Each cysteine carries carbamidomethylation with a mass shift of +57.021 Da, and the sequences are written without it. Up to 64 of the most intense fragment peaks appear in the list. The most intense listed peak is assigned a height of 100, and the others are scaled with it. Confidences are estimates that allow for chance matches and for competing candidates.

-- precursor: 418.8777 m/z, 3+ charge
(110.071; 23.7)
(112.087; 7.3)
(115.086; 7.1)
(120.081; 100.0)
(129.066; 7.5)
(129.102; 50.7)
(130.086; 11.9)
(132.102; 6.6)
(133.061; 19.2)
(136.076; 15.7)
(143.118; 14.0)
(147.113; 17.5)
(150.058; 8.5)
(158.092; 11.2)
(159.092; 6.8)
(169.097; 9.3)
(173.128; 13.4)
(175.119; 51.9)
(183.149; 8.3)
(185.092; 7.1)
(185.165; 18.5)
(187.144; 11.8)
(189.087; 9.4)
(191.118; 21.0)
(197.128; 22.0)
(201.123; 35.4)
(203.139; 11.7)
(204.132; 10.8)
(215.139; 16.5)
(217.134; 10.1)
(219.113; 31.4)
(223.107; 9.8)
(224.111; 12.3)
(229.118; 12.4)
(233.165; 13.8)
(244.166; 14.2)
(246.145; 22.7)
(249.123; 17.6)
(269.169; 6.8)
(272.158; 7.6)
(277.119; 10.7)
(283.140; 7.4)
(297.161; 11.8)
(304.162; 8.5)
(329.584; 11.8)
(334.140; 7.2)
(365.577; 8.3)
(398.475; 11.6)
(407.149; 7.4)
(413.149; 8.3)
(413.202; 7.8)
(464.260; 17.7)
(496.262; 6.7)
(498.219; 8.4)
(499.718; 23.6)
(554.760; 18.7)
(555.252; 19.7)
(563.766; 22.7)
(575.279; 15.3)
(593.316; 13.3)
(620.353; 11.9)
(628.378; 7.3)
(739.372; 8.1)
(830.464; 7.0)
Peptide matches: no confident match
Precursor neutral mass: 1253.611 Da

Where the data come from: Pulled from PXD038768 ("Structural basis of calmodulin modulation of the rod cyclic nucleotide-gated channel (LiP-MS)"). The biological material was derived from Bos taurus. Recorded for this sample: material: rod outer segment membranes. The protease used was trypsin. Instrument: Orbitrap Exploris 480, HCD.